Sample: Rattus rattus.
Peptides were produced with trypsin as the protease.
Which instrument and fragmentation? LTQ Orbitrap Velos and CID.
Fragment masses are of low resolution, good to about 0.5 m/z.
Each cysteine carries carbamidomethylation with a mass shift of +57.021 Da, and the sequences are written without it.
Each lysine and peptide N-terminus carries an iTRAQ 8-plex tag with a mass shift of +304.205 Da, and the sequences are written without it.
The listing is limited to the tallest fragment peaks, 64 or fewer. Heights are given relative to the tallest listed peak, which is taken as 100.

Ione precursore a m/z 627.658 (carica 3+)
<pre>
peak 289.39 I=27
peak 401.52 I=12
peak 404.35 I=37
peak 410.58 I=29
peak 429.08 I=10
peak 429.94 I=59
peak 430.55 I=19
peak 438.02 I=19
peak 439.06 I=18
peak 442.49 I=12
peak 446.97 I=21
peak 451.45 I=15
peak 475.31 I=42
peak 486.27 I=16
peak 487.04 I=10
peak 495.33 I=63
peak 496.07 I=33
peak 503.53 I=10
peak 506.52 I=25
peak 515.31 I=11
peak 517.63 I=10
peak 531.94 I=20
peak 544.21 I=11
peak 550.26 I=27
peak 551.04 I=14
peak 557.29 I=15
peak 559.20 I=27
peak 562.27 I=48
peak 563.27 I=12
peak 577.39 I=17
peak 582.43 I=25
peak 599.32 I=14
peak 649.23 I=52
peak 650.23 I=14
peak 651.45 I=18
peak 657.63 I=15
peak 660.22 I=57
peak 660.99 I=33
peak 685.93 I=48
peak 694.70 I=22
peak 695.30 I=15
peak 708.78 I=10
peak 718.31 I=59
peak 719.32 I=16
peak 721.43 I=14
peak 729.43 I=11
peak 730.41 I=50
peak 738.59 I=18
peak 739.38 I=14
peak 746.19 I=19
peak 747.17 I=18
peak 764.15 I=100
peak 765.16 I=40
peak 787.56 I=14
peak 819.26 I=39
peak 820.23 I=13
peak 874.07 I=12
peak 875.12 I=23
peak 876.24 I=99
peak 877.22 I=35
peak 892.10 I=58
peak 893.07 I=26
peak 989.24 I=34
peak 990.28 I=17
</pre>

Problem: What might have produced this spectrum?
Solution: SNVLTGLQDSSADNR, almost certain, 99%

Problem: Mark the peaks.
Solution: 404.35 [y3], 446.97 [y8(2+)], 475.31 [y4], 495.33 [b7(2+)], 503.53 [y9(2+)], 531.94 [y10(2+)], 544.21 [y5-H2O], 559.20 [b8(2+)], 562.27 [y5], 563.27 [y5 iso1], 582.43 [y11(2+)], 649.23 [y6], 650.23 [y6 iso1], 651.45 [b10-H2O(2+)], 660.22 [b10(2+)], 718.31 [b4], 719.32 [b4 iso1], 730.41 [b12-H2O(2+)], 764.15 [y7], 765.16 [y7 iso1], 819.26 [b5], 820.23 [b5 iso1], 876.24 [b6], 877.22 [b6 iso1], 892.10 [y8], 893.07 [y8 iso1]

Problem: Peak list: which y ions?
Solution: y3, y4, y5, y6, y7, y8, y9, y10 and y11.